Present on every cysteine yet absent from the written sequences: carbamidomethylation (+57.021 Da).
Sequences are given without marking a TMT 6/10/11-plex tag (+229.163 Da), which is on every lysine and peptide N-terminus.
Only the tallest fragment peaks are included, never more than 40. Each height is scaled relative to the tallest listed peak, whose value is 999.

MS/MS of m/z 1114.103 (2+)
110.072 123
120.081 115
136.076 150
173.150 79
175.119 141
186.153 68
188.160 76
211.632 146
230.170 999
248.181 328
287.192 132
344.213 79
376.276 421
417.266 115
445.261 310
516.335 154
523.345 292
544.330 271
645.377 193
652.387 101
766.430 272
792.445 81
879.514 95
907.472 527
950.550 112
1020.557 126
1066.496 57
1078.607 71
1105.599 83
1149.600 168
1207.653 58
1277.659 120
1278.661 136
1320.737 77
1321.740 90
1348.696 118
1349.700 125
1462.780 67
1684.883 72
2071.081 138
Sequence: GGTVTFDLEQAINEFK
ID confidence: confident
Mods: only the fixed ones
Elemental formula: C95[13C]8H161N21[15N]2O31
Theoretical neutral mass: 2226.1938 Da
Matched intensity: 79%
Bonds covered: 15 of 15
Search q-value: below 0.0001
Species: Synechococcus elongatus
Matched peaks:
y1	376.276
y2	523.345
y3	652.387
y4	766.430
y5	879.514
y6	950.550
y7	1078.607
y8	1207.653
y9	1320.737
b1	287.192
b2	344.213
b3	445.261
b4	544.330
b5	645.377
b6	792.445
b7	907.472
b8	1020.557
b9	1149.600
b10	1277.659
b11	1348.696
a3	417.266
a4	516.335
prec-NH3(2+)	1105.599
imm(F)	120.081
cleaved tag	230.170
b10 13C	1278.661
y9 13C	1321.740
b11 13C	1349.700

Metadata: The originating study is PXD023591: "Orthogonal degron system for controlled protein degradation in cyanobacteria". Sampled organism(s): Synechococcus elongatus PCC 7942 = FACHB-805. Conditions of this sample: strain: PCC 7942; method: TMT labelling, nanoLC-MS/MS Q Exactive HF-X, HCD DDA; mixed conditions: uninduced, 2 h induced, 4 h induced degron system (3 replicates each). Digestion: trypsin.